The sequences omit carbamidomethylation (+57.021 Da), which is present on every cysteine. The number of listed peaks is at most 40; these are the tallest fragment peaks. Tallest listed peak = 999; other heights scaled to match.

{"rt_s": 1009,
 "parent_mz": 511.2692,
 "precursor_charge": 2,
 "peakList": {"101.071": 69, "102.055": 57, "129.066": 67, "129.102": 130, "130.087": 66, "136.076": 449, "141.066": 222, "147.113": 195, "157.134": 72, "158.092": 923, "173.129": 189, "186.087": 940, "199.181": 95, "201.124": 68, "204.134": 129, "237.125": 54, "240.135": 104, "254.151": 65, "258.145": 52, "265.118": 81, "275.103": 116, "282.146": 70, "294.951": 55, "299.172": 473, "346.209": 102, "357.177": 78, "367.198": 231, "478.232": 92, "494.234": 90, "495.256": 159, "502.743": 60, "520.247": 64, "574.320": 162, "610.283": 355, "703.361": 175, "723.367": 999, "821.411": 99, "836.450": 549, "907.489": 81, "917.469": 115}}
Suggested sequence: NAILDQYGK
Reliability: 0.99
Formula: C45H72N12O15
Calculated mass: 1020.5240 Da
Precursor mass error: -0.2 ppm
Bonds covered: 8 of 8
Residues the ladder does not order: none
Explained peaks: 723.367: y6; 186.087: b2; 158.092: a2; 836.450: y7; 299.172: b3; 136.076: imm Y; 610.283: y5; 367.198: y3; 147.113: y1; 495.256: y4; 129.102: y1-18; 204.134: y2; 478.232: y4-17; 907.489: y8; 357.177: LDQ internal; 282.146: b3-17; 101.071: imm Q; 130.087: y1-17

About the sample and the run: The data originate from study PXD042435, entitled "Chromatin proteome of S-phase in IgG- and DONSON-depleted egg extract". Material from Xenopus laevis was analysed. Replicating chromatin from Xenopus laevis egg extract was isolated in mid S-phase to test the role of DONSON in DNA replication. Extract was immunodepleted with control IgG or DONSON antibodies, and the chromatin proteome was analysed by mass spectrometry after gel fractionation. Sample conditions: material: egg extract replicating chromatin; fraction: band 02. Protein cleavage by trypsin. The instrument was Orbitrap Fusion Lumos.